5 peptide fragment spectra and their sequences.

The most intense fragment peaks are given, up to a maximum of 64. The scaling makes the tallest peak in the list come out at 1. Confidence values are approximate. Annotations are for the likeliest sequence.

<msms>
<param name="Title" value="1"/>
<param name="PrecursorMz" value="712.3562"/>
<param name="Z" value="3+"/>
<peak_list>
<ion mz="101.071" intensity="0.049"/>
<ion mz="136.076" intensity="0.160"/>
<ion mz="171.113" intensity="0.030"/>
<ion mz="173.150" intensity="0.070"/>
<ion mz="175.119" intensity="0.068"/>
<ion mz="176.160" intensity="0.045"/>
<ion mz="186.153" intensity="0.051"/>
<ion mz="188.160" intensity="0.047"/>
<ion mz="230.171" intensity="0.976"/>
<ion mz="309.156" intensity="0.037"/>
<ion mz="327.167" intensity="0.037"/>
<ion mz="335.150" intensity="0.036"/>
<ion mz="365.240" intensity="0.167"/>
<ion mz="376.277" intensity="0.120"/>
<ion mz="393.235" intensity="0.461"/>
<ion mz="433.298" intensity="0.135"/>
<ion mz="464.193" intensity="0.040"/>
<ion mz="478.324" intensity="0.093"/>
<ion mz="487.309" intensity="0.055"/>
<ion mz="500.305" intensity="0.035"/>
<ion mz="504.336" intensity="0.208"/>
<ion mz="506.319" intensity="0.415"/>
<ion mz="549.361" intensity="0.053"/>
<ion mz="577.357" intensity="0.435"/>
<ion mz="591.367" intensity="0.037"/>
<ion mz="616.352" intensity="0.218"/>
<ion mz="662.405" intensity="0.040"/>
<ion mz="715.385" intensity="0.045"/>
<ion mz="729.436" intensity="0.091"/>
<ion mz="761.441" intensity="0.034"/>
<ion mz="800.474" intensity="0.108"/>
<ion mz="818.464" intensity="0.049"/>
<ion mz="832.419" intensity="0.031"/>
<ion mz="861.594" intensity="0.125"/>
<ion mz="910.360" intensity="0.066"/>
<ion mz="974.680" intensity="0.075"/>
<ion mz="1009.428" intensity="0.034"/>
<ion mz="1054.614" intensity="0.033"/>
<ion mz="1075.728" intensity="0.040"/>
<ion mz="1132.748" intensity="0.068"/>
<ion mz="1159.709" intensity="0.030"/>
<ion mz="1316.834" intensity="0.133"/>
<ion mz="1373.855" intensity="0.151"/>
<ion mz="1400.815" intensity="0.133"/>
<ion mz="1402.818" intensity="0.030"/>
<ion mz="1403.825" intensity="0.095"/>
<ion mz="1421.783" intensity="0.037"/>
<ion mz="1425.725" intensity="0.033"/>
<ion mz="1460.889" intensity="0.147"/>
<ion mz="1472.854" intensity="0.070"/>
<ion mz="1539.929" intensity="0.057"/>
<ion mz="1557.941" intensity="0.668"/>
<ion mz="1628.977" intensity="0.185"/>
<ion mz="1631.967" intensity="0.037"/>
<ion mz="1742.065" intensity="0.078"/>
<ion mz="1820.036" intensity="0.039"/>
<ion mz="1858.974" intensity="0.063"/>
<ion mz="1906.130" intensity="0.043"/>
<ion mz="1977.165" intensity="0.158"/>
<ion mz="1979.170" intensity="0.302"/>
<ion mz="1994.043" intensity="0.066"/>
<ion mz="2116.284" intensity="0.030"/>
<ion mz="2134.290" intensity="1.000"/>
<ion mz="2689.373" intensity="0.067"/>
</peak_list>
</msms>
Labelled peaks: cleaved tag = 230.171; b4 = 616.352; b6 = 800.474; b5 = 729.436; y1 = 175.119; y7 = 910.360; b3 = 487.309; immonium Q = 101.071; y3 = 464.193; y2 = 335.150; y8 = 1009.428
Shortlist:
#1 [TMT6plex]-SAVEIAPTQVTETDEC[Carbamidomethyl]R, 90%

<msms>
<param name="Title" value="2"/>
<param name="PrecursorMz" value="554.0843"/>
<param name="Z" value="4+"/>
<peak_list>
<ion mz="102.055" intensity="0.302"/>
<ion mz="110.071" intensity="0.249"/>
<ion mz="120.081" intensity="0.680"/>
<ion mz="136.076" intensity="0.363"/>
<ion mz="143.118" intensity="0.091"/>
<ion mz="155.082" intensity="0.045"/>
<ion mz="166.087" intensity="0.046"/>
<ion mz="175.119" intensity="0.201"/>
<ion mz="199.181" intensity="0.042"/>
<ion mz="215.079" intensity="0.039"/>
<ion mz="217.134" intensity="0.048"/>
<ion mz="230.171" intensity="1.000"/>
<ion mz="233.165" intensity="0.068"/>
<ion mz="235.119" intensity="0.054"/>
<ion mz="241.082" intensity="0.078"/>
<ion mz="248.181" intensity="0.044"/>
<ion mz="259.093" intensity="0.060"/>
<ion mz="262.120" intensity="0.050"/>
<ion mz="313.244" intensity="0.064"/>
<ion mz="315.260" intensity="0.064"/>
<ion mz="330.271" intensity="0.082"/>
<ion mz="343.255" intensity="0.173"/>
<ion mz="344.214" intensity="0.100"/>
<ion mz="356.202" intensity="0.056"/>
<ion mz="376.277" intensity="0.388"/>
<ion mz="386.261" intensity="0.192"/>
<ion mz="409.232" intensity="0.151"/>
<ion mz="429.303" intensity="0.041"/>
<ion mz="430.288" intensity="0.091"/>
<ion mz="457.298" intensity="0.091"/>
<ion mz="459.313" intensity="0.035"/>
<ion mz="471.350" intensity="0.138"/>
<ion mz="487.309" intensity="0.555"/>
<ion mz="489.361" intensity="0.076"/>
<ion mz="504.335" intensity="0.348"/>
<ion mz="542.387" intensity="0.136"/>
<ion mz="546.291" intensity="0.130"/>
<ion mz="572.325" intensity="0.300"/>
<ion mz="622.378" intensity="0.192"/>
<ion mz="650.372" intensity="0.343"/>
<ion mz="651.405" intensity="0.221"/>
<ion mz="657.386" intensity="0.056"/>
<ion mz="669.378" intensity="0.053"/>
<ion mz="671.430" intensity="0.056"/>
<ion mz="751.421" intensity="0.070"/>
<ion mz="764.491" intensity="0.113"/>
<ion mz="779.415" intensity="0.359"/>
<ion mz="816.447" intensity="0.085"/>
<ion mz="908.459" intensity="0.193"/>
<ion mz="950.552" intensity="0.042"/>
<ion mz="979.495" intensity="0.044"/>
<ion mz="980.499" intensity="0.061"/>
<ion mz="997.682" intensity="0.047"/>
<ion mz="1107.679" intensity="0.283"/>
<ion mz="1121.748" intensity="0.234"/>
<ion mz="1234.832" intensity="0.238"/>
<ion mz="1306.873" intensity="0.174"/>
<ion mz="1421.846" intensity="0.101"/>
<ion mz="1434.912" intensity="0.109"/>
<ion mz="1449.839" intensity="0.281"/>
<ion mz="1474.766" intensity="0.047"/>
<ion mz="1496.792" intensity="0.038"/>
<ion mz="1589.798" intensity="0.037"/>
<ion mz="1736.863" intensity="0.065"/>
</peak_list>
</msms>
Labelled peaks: cleaved tag = 230.171; immonium F = 120.081; b3 = 487.309; y1 = 376.277; immonium Y = 136.076; b5 = 779.415; y2 = 504.335; b4 = 650.372; immonium E = 102.055; b9 = 1449.839; y6 = 1234.832; y5 = 1121.748; y3 = 651.405; b6 = 908.459; a4 = 622.378; b1 = 343.255; int(LK[TMT6plex]) = 471.350; int(ALK[TMT6plex]) = 542.387; y4 = 764.491; y8 = 1434.912; a9 = 1421.846; b2 = 430.288; int(EE-H2O) = 241.082; a5 = 751.421; a1 = 315.260; int(EE) = 259.093; int(EALK[TMT6plex]) = 671.430; b7 = 979.495; a3 = 459.313
Shortlist:
#1 [TMT6plex]-LSGYEEALK[TMT6plex]IFQK[TMT6plex], 99%

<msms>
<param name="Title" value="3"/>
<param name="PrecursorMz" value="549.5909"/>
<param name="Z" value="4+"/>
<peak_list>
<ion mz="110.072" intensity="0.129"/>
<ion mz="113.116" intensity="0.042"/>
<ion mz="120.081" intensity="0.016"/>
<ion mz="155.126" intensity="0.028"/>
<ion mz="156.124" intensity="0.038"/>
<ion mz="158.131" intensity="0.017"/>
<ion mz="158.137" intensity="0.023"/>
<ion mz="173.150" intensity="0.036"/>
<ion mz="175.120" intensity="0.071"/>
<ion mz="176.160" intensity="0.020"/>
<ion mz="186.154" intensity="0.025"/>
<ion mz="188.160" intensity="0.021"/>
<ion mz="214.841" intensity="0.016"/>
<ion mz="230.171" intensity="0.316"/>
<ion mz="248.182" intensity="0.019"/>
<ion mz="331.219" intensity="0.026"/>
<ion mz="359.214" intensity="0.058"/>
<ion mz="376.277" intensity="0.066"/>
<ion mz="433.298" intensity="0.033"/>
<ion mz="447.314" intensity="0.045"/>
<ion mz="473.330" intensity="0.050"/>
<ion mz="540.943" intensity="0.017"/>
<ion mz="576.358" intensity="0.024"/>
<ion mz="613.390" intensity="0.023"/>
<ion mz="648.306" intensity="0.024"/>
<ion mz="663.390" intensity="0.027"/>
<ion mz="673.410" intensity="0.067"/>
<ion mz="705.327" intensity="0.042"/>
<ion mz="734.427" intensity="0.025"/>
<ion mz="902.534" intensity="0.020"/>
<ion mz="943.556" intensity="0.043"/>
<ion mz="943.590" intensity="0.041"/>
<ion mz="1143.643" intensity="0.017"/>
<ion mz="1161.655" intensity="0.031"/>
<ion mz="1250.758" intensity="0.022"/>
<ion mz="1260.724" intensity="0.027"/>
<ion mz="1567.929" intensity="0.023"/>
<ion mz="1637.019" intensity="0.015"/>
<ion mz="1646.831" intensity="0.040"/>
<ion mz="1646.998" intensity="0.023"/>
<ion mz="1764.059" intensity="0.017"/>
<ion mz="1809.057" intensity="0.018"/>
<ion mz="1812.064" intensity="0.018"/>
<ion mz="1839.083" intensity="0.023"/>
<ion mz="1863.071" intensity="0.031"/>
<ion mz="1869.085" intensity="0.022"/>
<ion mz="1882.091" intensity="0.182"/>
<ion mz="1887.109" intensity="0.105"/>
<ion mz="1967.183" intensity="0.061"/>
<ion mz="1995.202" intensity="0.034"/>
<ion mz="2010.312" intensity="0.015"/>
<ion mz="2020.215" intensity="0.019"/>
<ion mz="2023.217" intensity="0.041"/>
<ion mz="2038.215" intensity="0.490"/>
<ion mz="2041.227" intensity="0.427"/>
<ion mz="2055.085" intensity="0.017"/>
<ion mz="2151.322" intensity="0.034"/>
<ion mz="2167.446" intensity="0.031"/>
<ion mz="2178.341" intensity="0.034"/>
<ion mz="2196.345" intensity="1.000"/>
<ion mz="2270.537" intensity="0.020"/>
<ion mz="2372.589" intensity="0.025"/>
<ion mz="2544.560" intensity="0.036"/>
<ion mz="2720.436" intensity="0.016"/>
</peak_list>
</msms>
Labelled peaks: cleaved tag = 230.171; y1 = 376.277; b1 = 359.214; y2 = 433.298; y4 = 663.390; a1 = 331.219; y5 = 734.427; y9 = 1637.019
Shortlist:
#1 [TMT6plex]-EISSTK[TMT6plex]K[TMT6plex]ATEGK[TMT6plex], 90%

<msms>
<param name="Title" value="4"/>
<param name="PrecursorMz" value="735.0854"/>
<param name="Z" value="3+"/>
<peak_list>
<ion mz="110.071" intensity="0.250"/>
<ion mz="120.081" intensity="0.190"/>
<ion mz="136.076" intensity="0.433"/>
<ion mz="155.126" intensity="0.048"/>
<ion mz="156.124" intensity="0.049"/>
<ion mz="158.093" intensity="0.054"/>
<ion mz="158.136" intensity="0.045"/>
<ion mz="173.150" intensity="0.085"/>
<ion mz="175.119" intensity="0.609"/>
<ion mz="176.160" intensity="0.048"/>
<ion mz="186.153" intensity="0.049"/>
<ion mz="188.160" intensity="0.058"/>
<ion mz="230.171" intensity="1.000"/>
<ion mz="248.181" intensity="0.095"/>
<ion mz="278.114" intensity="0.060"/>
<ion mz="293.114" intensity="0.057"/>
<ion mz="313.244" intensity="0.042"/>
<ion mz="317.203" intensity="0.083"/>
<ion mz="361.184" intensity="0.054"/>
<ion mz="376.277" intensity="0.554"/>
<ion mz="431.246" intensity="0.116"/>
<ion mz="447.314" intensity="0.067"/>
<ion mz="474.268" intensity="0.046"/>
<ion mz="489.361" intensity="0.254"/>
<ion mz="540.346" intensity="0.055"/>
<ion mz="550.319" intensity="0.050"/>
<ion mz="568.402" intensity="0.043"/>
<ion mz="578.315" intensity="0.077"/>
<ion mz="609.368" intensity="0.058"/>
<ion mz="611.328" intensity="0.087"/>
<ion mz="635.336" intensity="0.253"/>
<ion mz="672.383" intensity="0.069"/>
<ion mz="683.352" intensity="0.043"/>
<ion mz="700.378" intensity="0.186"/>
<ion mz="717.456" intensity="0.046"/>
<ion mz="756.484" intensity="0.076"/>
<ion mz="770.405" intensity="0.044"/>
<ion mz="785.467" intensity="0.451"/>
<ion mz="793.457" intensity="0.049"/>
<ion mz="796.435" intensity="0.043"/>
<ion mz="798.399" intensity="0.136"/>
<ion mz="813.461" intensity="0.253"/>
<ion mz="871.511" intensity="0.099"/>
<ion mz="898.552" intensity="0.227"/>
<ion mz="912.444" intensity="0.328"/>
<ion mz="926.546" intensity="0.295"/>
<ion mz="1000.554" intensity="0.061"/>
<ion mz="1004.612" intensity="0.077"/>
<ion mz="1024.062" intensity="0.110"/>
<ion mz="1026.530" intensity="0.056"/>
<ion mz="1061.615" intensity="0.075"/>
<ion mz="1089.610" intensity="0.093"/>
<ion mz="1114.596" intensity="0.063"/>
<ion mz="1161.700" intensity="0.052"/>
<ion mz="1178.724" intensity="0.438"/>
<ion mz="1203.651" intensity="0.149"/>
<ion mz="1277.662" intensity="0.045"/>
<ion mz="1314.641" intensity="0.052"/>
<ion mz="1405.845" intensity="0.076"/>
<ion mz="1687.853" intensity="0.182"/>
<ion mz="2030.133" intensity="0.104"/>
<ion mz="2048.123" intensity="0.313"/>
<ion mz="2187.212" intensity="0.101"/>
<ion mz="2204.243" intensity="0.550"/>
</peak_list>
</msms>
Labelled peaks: cleaved tag = 230.171; y1 = 175.119; y8 = 1178.724; immonium Y = 136.076; b6 = 912.444; b4 = 635.336; immonium H = 110.071; immonium F = 120.081; b5 = 798.399; b2 = 431.246; y5 = 611.328; b1 = 317.203; b3 = 578.315; y10 = 1405.845; y1-NH3 = 158.093; y3 = 361.184; y8-NH3 = 1161.700; a3 = 550.319; y4 = 474.268; a5 = 770.405; int(PLK[TMT6plex]) = 568.402
Shortlist:
#1 [TMT6plex]-SNFGYNIPLK[TMT6plex]HLADR, 99%

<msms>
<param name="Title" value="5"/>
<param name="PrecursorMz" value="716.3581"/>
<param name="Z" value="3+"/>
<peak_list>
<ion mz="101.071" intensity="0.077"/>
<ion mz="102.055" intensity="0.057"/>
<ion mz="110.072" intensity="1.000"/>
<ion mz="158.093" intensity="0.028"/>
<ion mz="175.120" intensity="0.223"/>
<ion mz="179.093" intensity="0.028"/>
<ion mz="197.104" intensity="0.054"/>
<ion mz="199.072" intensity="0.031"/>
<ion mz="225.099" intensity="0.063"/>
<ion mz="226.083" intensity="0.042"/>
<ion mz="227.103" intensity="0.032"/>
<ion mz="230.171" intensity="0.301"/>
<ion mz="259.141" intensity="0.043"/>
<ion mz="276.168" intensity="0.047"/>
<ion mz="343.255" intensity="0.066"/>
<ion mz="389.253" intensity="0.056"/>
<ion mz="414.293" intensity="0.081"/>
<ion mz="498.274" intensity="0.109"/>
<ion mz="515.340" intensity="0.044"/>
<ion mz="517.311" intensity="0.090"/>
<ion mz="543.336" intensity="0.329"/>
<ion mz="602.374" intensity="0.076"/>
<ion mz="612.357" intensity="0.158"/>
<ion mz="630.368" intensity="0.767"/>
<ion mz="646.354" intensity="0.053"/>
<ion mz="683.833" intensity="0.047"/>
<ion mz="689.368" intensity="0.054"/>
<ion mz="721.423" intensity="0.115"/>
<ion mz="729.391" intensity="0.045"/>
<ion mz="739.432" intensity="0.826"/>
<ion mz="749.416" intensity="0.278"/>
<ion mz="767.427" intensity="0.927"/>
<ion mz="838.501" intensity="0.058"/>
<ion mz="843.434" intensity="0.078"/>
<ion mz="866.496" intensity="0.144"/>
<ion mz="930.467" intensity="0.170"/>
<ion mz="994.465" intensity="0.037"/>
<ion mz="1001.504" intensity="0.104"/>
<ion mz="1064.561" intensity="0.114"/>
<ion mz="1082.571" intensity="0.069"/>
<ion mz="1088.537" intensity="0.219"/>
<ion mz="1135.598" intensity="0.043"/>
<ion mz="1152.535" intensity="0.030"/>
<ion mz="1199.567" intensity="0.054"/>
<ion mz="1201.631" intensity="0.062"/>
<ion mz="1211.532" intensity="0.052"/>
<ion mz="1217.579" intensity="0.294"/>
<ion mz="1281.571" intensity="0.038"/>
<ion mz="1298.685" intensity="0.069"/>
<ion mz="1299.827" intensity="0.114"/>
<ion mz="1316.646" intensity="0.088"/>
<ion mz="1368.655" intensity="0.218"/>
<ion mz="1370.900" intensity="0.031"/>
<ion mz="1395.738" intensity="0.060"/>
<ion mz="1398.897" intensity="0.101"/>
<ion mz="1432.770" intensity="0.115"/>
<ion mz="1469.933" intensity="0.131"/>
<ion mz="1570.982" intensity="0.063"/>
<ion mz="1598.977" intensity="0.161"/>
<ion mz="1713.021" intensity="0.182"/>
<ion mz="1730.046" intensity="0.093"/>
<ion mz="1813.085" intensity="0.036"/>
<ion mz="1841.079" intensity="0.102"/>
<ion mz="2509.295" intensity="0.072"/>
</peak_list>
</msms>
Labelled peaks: immonium H = 110.072; b5 = 767.427; a5 = 739.432; b4 = 630.368; b3 = 543.336; cleaved tag = 230.171; y11-CH4SO = 1217.579; b5-H2O = 749.416; y1 = 175.120; y10-CH4SO = 1088.537; y8-CH4SO = 930.467; b4-H2O = 612.357; b6 = 866.496; b8-H2O = 1064.561; b7++ = 498.274; y9-CH4SO = 1001.504; y4 = 517.311; y12-CH4SO = 1316.646; b2 = 414.293; y7-CH4SO = 843.434; immonium Q = 101.071; a4 = 602.374; b8 = 1082.571; b1 = 343.255; int(SH) = 225.099; a6 = 838.501; immonium E = 102.055; y3 = 389.253; int(SH-CO) = 197.104; y5 = 646.354; y2 = 276.168; y6-CH4SO = 729.391; a3 = 515.340; y2-NH3 = 259.141; b9-H2O = 1135.598; y11 = 1281.571; y8 = 994.465; y10 = 1152.535; y1-NH3 = 158.093
Shortlist:
#1 [TMT6plex]-LAESHVESASNM[Oxidation]EQLTR, 99%

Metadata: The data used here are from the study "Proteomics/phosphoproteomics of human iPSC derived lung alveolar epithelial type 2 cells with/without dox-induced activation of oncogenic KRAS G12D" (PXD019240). The sample comes from Homo sapiens. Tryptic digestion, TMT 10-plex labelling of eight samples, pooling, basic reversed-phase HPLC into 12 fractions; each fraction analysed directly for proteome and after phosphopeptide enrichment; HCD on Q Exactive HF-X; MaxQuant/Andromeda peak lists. Proteolytic enzyme: trypsin. The data come from Q Exactive HF-X. Fragment m/z values are singly charged equivalents where a charge could be assigned, and as recorded otherwise.